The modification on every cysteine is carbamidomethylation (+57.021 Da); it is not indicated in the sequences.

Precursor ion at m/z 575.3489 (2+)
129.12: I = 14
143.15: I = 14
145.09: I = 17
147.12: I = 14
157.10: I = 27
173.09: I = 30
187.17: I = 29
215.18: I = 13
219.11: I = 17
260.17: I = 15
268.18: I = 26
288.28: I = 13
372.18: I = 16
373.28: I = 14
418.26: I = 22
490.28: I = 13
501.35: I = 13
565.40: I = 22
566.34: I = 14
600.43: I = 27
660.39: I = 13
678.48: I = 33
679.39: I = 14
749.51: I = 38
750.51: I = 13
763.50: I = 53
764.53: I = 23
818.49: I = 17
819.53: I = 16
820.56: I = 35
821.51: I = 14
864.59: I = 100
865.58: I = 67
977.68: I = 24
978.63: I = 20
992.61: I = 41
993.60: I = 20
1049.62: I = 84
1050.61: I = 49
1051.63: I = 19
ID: ATITYVQLLK
How sure: 99%
Other candidates: none found
Modifications: none
Precursor mass error: +2.4 ppm
Share of listed intensity explained: 41%
Cleavages seen: 8 of 9
Source protein: ferredoxin--NADP(+) reductase (Nmar_0253, A9A321)
Organism: Nitrosopumilus maritimus
Order not shown by the fragments: A1-T2
Matched peaks:
864.59  y_7
865.58  y_7 isotope
763.50  y_6
173.09  b_2
600.43  y_5
268.18  b_3-18
977.68  y_8
764.53  y_6 isotope
145.09  a_2
260.17  y_2
129.12  y_1-18
147.12  y_1
373.28  y_3
501.35  y_4

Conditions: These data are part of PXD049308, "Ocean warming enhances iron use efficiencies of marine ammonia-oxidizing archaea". The sample was obtained from Nitrosopumilus maritimus SCM1. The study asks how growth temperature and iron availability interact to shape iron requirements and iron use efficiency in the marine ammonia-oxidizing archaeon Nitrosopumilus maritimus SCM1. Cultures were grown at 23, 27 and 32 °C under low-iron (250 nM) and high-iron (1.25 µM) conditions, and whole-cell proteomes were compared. Conditions of this sample: strain: SCM1; material: whole cells; medium: trace metal clean medium with 1 mM ammonia. Cleavage enzyme: trypsin. Measurements were performed with Orbitrap Fusion as the instrument. Fragment masses are of low resolution, good to about 0.5 m/z.